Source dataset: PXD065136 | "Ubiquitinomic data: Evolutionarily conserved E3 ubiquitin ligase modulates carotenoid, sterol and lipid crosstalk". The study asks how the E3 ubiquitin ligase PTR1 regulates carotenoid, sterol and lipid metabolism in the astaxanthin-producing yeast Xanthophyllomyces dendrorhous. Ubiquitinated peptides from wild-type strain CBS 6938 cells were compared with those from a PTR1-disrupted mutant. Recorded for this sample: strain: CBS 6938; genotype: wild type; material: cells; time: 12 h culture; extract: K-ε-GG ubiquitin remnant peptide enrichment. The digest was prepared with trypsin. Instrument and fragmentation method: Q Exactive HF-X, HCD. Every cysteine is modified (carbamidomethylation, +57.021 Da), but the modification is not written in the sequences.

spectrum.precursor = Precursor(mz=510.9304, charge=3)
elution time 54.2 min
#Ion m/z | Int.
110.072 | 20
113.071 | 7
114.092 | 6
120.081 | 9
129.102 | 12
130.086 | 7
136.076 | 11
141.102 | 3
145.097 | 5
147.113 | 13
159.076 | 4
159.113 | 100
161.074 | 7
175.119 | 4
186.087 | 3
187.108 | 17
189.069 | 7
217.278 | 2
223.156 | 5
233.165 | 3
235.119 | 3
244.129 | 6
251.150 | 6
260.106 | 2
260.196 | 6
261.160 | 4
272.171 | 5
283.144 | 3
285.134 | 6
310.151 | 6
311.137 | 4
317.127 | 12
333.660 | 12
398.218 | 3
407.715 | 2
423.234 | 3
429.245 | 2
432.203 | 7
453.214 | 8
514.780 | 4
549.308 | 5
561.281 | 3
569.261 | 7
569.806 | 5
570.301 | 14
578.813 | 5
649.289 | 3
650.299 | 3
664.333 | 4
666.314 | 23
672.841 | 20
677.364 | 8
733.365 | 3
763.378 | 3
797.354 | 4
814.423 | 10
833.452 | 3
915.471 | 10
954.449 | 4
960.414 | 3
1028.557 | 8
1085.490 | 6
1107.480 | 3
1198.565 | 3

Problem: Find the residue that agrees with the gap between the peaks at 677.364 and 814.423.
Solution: It works out to 137.059, which fits histidine (H) (residue mass 137.059).

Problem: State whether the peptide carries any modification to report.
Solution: None.

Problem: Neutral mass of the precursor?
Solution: From (m/z − 1.00728) × 3 we get 1529.769 Da.

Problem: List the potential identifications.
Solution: SVGMQLTHQSAMLK (99%)

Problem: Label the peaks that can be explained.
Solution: [(110.072, "imm H"), (129.102, "y1-H2O"), (130.086, "y1-NH3"), (147.113, "y1"), (159.076, "internal SA"), (159.113, "a2"), (161.074, "internal GM-CO"), (187.108, "b2"), (189.069, "internal GM"), (244.129, "b3"), (260.106, "internal MQ"), (260.196, "y2"), (317.127, "internal GMQ"), (407.715, "y7^2"), (514.780, "y9^2"), (549.308, "y5"), (569.806, "y10-H2O^2"), (570.301, "y10-NH3^2"), (578.813, "y10^2"), (664.333, "y12-NH3^2"), (672.841, "y12^2"), (677.364, "y6"), (814.423, "y7"), (915.471, "y8"), (1028.557, "y9")]

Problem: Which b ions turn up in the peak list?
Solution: b2 and b3.

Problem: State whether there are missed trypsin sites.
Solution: Zero.

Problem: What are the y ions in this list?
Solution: y1, y2, y5, y6, y7, y8, y9, y10 and y12.

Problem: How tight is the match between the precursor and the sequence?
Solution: m/z calculated: 510.9304. Resulting error: 0.0 ppm.